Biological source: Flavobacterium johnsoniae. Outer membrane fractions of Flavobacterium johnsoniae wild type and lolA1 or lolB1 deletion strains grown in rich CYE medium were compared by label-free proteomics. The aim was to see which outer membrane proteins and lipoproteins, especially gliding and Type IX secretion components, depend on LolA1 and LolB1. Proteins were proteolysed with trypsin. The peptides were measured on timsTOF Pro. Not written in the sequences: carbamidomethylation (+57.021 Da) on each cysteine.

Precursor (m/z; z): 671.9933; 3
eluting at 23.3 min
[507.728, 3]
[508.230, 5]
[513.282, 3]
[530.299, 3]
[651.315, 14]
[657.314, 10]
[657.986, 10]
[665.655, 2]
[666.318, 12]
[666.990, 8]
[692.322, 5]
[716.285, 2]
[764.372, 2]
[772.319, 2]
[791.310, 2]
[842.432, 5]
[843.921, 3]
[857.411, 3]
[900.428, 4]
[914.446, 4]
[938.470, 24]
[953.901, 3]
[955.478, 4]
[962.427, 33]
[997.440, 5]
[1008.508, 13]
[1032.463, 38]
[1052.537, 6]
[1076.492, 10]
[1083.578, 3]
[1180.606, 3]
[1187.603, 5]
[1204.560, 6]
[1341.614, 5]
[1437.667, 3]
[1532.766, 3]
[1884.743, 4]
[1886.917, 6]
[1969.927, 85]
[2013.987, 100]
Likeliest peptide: KGDYLDTNKNPDVNLGAR with an aluminium ion in place of three protons (+23.958 Da); the site is not settled
Probability correct: 40%
Peak labels:
[507.728, 3] [unassigned]
[508.230, 5] [unassigned]
[513.282, 3] [y5-NH3+]
[530.299, 3] [y5+]
[651.315, 14] [unassigned]
[657.314, 10] [unassigned]
[657.986, 10] [unassigned]
[665.655, 2] [unassigned]
[666.318, 12] [precursor-NH3+++]
[666.990, 8] [unassigned]
[692.322, 5] [unassigned]
[716.285, 2] [b6+]
[764.372, 2] [unassigned]
[772.319, 2] [unassigned]
[791.310, 2] [unassigned]
[842.432, 5] [unassigned]
[843.921, 3] [unassigned]
[857.411, 3] [y15++]
[900.428, 4] [unassigned]
[914.446, 4] [unassigned]
[938.470, 24] [y9-NH3+]
[953.901, 3] [unassigned]
[955.478, 4] [y9+]
[962.427, 33] [unassigned]
[997.440, 5] [unassigned]
[1008.508, 13] [unassigned]
[1032.463, 38] [unassigned]
[1052.537, 6] [unassigned]
[1076.492, 10] [unassigned]
[1083.578, 3] [y10+]
[1180.606, 3] [y11-NH3+]
[1187.603, 5] [unassigned]
[1204.560, 6] [unassigned]
[1341.614, 5] [unassigned]
[1437.667, 3] [y13+]
[1532.766, 3] [y14-H2O+]
[1884.743, 4] [unassigned]
[1886.917, 6] [unassigned]
[1969.927, 85] [unassigned]
[2013.987, 100] [unassigned]